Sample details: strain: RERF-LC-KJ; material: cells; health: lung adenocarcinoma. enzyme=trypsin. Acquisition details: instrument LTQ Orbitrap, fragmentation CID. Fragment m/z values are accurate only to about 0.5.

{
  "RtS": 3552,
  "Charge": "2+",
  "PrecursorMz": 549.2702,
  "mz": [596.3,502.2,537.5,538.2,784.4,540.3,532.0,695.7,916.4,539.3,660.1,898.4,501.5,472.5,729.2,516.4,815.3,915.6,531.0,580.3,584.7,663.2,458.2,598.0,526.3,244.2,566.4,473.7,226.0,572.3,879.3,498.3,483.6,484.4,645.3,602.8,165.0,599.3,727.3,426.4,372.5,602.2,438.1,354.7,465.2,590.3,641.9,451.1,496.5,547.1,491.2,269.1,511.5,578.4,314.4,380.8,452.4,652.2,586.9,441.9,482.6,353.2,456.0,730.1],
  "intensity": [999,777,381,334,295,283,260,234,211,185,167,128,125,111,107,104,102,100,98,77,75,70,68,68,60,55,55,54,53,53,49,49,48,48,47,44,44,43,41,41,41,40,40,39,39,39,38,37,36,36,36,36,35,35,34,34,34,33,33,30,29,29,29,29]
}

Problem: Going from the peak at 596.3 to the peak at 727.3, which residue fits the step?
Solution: That is a gap of 131.0, so it matches methionine (M) (residue mass 131.0).

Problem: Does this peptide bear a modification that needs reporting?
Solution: None.

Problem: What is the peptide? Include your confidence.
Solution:
1) SIIGMGTGAGAY - confident, 99%

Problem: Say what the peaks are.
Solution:
y(5)	438.1
y(7)	596.3
y(8)	727.3
y(9)	784.4
b(5)	502.2
b(7)	660.1
b(11)	916.4
y(7)-H2O	578.4
y(10)-H2O	879.3
b(4)-H2O	353.2
b(5)-H2O	484.4
b(11)-H2O	898.4
parent-H2O^2	540.3

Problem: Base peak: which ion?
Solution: It is y(7) at m/z 596.3: the last 7 residues (GTGAGAY), charge 1+.

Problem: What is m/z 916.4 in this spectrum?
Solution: m/z 916.4 corresponds to b(11), i.e. the first 11 residues (SIIGMGTGAGA), charge 1+.